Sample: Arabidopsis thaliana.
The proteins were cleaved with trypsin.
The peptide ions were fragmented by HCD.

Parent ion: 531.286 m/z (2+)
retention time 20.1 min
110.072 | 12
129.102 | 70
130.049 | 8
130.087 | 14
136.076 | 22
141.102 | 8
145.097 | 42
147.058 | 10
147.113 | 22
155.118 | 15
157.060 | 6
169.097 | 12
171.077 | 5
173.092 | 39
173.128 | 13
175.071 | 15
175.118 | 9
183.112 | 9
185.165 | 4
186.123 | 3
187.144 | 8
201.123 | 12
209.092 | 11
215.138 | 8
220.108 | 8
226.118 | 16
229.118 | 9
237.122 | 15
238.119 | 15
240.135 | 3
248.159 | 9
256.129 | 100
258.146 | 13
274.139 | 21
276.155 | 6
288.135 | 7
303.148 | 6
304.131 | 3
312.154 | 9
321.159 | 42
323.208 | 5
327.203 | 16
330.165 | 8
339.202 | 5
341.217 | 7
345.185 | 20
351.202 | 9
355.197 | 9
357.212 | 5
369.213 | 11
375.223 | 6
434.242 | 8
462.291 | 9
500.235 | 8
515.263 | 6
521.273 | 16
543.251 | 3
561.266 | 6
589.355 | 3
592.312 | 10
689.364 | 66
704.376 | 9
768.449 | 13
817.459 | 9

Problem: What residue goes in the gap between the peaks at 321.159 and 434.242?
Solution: Spacing 113.083 -> leucine or isoleucine (L/I), residue mass 113.084.

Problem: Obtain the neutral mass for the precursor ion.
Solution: 1060.557 Da, found by subtracting 1.00728 from the m/z and multiplying the difference by 2.

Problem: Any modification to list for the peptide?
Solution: Yes, it is modified: propionamide on C9.

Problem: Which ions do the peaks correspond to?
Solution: {"y(1)": 147.11, "y(2)": 321.16, "y(3)": 434.24, "y(4)": 521.27, "y(5)": 592.31, "y(6)": 689.36, "y(6)++": 345.19, "b(2)": 173.09, "b(3)": 274.14, "y(1)-H2O": 129.10, "y(1)-NH3": 130.09, "y(2)-H2O": 303.15, "y(2)-NH3": 304.13, "b(3)-H2O": 256.13, "b(4)-H2O": 355.20, "a(2)": 145.10, "internal PA-CO": 141.10, "internal PA": 169.10, "internal TV-CO": 173.13, "internal TV-H2O": 183.11, "internal TV": 201.12, "internal LC[Propionamide]": 288.14, "internal ATVP": 369.21}

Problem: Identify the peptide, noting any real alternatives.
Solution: TATVPASLC[Propionamide]K (confidence 90%)

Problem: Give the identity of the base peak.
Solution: The ion at m/z 256.129 is b(3)-H2O, corresponding to the first 3 residues (TAT), charge 1+ after loss of water.

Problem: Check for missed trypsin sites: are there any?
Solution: There are none.